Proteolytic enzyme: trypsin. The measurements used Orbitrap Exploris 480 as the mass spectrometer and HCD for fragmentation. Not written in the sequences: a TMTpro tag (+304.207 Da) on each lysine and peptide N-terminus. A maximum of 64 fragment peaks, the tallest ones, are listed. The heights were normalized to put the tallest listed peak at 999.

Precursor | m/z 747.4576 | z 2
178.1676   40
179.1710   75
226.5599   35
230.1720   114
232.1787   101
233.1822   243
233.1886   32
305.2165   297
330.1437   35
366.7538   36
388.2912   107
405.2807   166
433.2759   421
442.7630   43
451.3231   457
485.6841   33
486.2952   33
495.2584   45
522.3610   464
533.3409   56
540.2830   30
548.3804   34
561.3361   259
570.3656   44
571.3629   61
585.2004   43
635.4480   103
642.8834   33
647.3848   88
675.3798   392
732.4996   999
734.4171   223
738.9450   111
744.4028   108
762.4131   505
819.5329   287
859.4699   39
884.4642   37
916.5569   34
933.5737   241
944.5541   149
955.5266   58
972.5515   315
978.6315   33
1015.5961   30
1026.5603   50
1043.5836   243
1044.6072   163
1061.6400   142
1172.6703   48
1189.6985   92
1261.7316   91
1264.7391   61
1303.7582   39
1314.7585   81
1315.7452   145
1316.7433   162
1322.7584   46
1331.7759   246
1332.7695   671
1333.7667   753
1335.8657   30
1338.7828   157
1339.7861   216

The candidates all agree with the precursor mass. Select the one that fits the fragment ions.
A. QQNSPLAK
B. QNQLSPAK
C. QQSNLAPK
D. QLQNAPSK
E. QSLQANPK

Candidate A. Matched b and y fragment ions: 15 for A, 8 for B, 10 for C, 4 for D and 5 for E.

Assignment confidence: 0.99
Fragment matches:
ion	m/z
whole tag	305.22
int QNS	330.14
y4(2+)	366.75
a1	405.28
b1	433.28
y1	451.32
y2	522.36
a2	533.34
b2	561.34
y3	635.45
a3	647.38
b3	675.38
y4	732.50
a4	734.42
prec-NH3(2+)	738.95
b4-H2O	744.40
b4	762.41
y5	819.53
b5	859.47
y6-NH3	916.56
y6	933.57
a6	944.55
b6-NH3	955.53
b6	972.55
a7	1015.60
b7-NH3	1026.56
b7	1043.58
y7-NH3	1044.61
y7	1061.64